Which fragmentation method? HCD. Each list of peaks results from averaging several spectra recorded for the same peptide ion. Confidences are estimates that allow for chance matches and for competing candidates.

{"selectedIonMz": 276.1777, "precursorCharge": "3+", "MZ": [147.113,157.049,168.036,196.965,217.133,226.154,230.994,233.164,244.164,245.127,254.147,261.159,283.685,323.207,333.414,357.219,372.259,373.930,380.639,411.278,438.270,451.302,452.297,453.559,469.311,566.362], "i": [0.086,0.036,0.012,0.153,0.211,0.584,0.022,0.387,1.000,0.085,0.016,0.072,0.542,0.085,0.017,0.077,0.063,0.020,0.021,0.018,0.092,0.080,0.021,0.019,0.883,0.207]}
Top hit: LFPPKPK - confident
Mods: none
Molecular formula: C42H67N9O8
Calculated monoisotopic mass: 825.5113 Da
Share of listed intensity explained: 91%
Order not shown by the fragments: none
Interpreted peaks: 147.113: y1 | 217.133: FP-CO internal | 226.154: y2-H2O | 233.164: a2 | 244.164: y2 | 245.127: FP internal | 261.159: b2 | 283.685: y5++ | 323.207: PPK internal | 357.219: y6++ | 372.259: y3 | 451.302: y4-H2O | 469.311: y4 | 566.362: y5